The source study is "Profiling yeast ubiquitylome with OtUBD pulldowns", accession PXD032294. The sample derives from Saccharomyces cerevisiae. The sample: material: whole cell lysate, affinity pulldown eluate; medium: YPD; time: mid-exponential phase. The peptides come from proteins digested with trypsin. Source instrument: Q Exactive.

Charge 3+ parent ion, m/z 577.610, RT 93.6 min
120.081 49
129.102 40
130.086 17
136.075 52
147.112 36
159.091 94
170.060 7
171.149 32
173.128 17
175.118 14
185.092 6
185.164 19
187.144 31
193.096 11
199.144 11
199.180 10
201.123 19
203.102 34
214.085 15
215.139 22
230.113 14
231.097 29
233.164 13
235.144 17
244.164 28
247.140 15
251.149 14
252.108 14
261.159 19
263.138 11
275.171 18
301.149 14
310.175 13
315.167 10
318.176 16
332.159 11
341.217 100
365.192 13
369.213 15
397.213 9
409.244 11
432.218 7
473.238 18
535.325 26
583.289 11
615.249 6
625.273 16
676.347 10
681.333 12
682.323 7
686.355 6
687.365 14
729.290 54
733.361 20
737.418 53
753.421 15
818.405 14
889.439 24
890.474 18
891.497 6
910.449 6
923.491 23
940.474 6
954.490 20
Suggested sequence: NRDDNNLAMTIYYK
Confidence: secure
Alternative assignments: -
PTMs: none; Formula: C74H115N21O25S; Intensity explained: 22%; Bonds covered: 8 of 13; Source protein: Translation initiation factor eIF2B subunit gamma (GCD1, P09032)
Fragment assignments:
| m/z | ion |
|---|---|
| 129.102 | y1-H2O |
| 130.086 | y1-NH3 |
| 136.075 | Imm-Y |
| 147.112 | y1 |
| 310.175 | y2 |
| 473.238 | y3 |
| 615.249 | b5 |
| 687.365 | y5 |
| 729.290 | b6 |
| 818.405 | y6 |
| 889.439 | y7 |